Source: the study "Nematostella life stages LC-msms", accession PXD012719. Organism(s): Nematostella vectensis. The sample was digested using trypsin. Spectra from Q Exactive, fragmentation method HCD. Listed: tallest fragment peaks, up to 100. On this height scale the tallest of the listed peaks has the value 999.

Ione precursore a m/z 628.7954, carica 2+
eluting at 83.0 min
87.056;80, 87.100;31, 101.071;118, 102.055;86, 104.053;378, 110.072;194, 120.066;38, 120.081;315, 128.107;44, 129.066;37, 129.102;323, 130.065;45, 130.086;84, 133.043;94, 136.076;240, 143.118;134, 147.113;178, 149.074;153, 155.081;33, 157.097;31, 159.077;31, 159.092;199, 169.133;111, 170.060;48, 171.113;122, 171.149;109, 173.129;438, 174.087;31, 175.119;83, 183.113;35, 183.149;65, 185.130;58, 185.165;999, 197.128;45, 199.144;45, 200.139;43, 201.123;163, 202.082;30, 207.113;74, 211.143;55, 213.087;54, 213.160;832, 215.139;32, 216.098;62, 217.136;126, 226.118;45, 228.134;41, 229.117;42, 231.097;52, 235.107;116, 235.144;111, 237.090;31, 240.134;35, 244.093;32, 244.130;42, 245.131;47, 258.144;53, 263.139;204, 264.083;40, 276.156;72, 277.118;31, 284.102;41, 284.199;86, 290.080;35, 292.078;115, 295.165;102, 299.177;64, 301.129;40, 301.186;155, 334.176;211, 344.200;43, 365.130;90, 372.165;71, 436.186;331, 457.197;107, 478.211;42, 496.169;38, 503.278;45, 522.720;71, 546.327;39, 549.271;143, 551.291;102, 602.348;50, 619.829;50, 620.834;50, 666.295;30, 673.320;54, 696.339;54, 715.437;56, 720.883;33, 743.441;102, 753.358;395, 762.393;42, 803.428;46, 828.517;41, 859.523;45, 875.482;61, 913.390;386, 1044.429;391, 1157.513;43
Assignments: 102.055 is immonium E | 104.053 is immonium M | 120.081 is immonium F | 129.102 is y(1)-H2O | 130.086 is y(1)-NH3 | 133.043 is immonium C(cam) | 147.113 is y(1) | 185.165 is a(2) | 213.160 is b(2) | 217.136 is int LM-CO | 245.131 is int LM | 258.144 is y(2)-H2O | 264.083 is int MC(cam)-CO | 276.156 is y(2) | 290.080 is int C(cam)E | 292.078 is int MC(cam) | 344.200 is b(3) | 365.130 is int C(cam)GF | 436.186 is y(3) | 457.197 is y(7)²⁺ | 478.211 is int C(cam)GFI | 496.169 is int MC(cam)GF | 522.720 is y(8)²⁺ | 549.271 is y(4) | 696.339 is y(5) | 753.358 is y(6) | 913.390 is y(7) | 1044.429 is y(8) | 1157.513 is y(9)
Top hit: VLMC(cam)GFIC(cam)EK
Match confidence: 99%
Competing matches: none
PTMs: carbamidomethylation on C4 and carbamidomethylation on C8 | Elemental formula: C54H89N13O15S3 | Explained intensity: 52% | Cleavages seen: 9 of 9 | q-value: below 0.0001